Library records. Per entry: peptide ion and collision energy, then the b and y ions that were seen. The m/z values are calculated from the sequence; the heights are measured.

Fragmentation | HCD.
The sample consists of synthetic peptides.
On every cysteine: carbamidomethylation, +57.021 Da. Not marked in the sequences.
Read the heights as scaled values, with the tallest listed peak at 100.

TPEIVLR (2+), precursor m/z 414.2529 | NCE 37
- 629.398 (100) y5
- 500.355 (81) y4
- 199.108 (41) b2
- 175.119 (37) y1
- 387.271 (34) y3
- 726.451 (18) y6
- 363.729 (13) y6++
- 288.203 (13) y2
- 328.150 (5) b3
- 441.234 (1) b4

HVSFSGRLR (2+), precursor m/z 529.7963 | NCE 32
- 822.458 (100) y7
- 237.135 (82) b2
- 175.119 (49) y1
- 921.526 (26) y8
- 461.267 (18) y8++
- 588.358 (11) y5
- 771.390 (9) b7
- 735.426 (8) y6
- 411.733 (8) y7++
- 288.203 (6) y2
- 324.167 (5) b3
- 615.289 (3) b6

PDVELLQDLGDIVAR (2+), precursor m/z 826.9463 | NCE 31
- 1099.611 (100) y10
- 986.527 (99) y9
- 441.198 (70) b4
- 554.282 (62) b5
- 858.468 (59) y8
- 213.087 (58) b2
- 1212.695 (54) y11
- 312.155 (53) b3
- 743.441 (49) y7
- 630.357 (41) y6
- 1341.737 (33) y12
- 458.309 (28) y4
- 667.366 (16) b6
- 246.156 (15) y2
- 175.119 (14) y1
- 1440.806 (13) y13
- 345.224 (12) y3
- 910.452 (11) b8
- 795.425 (4) b7
- 1023.536 (4) b9
- 573.336 (4) y5

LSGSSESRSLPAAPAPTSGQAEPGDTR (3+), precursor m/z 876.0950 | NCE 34
- 276.167 (100) y2
- 545.268 (66) y5
- 1215.560 (56) y12
- 1243.628 (42) b13
- 608.284 (42) y12++
- 1017.460 (22) y10
- 1004.501 (21) b10
- 1411.718 (20) b15
- 745.348 (19) y7
- 930.428 (18) y9
- 674.310 (15) y6
- 1172.591 (11) b12
- 1118.507 (10) y11
- 891.417 (9) b9
- 873.406 (8) y8
- 692.329 (8) y14++
- 1286.597 (7) y13
- 175.119 (6) y1
- 586.799 (6) b12++
- 201.123 (6) b2
- 622.318 (5) b13++
- 804.385 (5) b8
- 551.280 (4) b11++
- 670.844 (3) b14++
- 502.754 (3) b10++
- 643.802 (3) y13++
- 727.847 (2) y15++
- 446.212 (2) b9++
- 437.207 (2) y8++
- 432.209 (2) b5
- 448.215 (2) y4
- 391.194 (2) y3
- 811.892 (2) y17++
- 258.145 (2) b3
- 1454.687 (1) y15
- 706.362 (1) b15++
- 1033.517 (1) y21++
- 373.177 (1) y7++
- 1257.097 (1) y26++
- 1340.680 (1) b14
- 345.177 (1) b4
- 509.233 (1) y10++
- 559.757 (1) y11++
- 1141.554 (1) y23++
- 1525.724 (1) y16
- 465.717 (1) y9++

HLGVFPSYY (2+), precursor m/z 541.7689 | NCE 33
- 182.081 (100) y1
- 554.309 (50) b5
- 407.240 (27) b4
- 738.393 (22) b7
- 345.145 (18) y2
- 251.150 (16) b2
- 308.172 (5) b3
- 529.229 (5) y4
- 651.361 (3) b6

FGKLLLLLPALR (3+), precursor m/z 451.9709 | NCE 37
- 456.293 (100) y4
- 672.444 (24) b6
- 175.119 (21) y1
- 228.650 (20) y4++
- 359.240 (20) y3
- 559.360 (18) b5
- 446.276 (14) b4
- 569.377 (11) y5
- 785.528 (10) b7
- 288.203 (6) y2
- 333.192 (6) b3
- 682.461 (5) y6
- 205.097 (1) b2
- 795.545 (1) y7

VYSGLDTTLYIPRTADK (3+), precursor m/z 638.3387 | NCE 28
- 825.938 (100) y15++
- 826.438 (94) b15++
- 687.378 (48) y6
- 963.526 (35) y8
- 263.139 (29) b2
- 782.422 (23) y14++
- 907.470 (21) y16++
- 800.462 (20) y7
- 697.370 (19) y12++
- 1076.610 (13) y9
- 639.856 (12) y11++
- 1177.658 (9) y10
- 753.912 (5) y13++
- 589.332 (5) y10++
- 147.113 (4) y1
- 350.171 (4) b3
- 1278.705 (4) y11
- 538.809 (3) y9++
- 1393.732 (3) y12
- 482.267 (2) y8++
- 262.140 (2) y2
- 590.326 (2) y5
- 344.193 (1) y6++
- 520.277 (1) b5
- 333.177 (1) y3
- 434.225 (1) y4
- 400.735 (1) y7++
- 407.193 (1) b4

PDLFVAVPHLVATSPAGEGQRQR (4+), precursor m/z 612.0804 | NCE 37
- 852.450 (100) y16++
- 213.087 (78) b2
- 678.853 (75) y13++
- 735.395 (66) y14++
- 629.318 (43) y12++
- 326.171 (33) b3
- 568.636 (24) y16+++
- 803.924 (21) y15++
- 536.285 (20) y15+++
- 593.800 (18) y11++
- 937.503 (15) y18++
- 643.345 (12) b6
- 644.359 (12) y5
- 175.119 (11) y1
- 499.760 (11) y9++
- 473.239 (10) b4
- 998.513 (9) y9
- 322.683 (9) y5++
- 543.276 (8) y10++
- 742.413 (8) b7
- 572.308 (6) b5
- 901.985 (5) y17++
- 987.037 (5) y19++
- 303.178 (5) y2
- 1257.629 (4) y12
- 488.766 (4) b9++
- 545.308 (2) b10++

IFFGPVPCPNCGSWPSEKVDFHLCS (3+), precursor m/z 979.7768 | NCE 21
- 1138.980 (100) y19++
- 661.371 (29) b6
- 1237.040 (29) y21++
- 1265.551 (25) y22++
- 261.160 (21) b2
- 1339.085 (17) y23++
- 465.250 (12) b4
- 1010.438 (11) y17++
- 408.228 (7) b3
- 659.808 (6) y11++
- 266.081 (6) y2
- 1318.610 (5) y11
- 1138.019 (5) b20++
- 516.224 (4) y4
- 663.292 (4) y5

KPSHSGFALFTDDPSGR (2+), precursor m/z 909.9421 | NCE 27
- 416.225 (100) y4
- 1403.659 (36) b13
- 845.895 (30) y16++
- 531.252 (20) y5
- 797.368 (17) y15++
- 1288.632 (16) b12
- 894.395 (10) y8
- 1369.638 (9) y13
- 226.155 (8) b2
- 753.852 (5) y14++
- 1078.516 (5) y10
- 1282.606 (5) y12
- 450.246 (5) b4
- 1593.729 (4) y15
- 1007.479 (3) y9
- 537.278 (3) b5
- 594.299 (3) b6

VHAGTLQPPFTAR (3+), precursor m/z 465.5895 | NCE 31
- 688.378 (100) y6
- 591.325 (81) y5
- 344.692 (66) y6++
- 579.325 (33) b6
- 296.166 (21) y5++
- 237.135 (21) b2
- 707.383 (16) b7
- 494.272 (16) y4
- 308.172 (10) b3
- 175.119 (6) y1
- 347.204 (6) y3
- 365.193 (5) b4
- 290.166 (3) b6++
- 246.156 (2) y2
- 354.195 (1) b7++
- 816.436 (1) y7
- 575.306 (1) b11++
- 402.722 (1) b8++

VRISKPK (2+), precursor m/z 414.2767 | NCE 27
- 584.388 (100) b5
- 244.166 (50) y2
- 341.224 (43) b6++
- 147.113 (22) y1
- 572.377 (8) y5
- 256.177 (5) b2

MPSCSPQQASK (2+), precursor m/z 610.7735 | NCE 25
- 545.253 (100) y10++
- 992.447 (23) y9
- 745.384 (17) y7
- 1089.499 (15) y10
- 658.352 (15) y6
- 496.727 (9) y9++
- 229.101 (9) b2
- 905.415 (9) y8
- 234.145 (7) y2
- 316.133 (5) b3
- 305.182 (5) y3
- 476.163 (5) b4
- 563.195 (5) b5
- 987.402 (4) b9
- 433.241 (3) y4
- 147.113 (3) y1
- 916.365 (3) b8
- 788.307 (2) b7
- 1074.434 (2) b10
- 453.211 (2) y8++
- 561.299 (1) y5

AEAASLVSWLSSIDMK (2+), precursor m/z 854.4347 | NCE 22
- 1066.524 (100) y9
- 1165.592 (68) y10
- 642.346 (46) b7
- 680.328 (45) y6
- 979.492 (44) y8
- 543.277 (41) b6
- 1365.708 (38) y12
- 754.395 (24) y14++
- 793.412 (22) y7
- 1115.573 (21) b11
- 593.296 (15) y5
- 147.113 (14) y1
- 272.124 (11) b3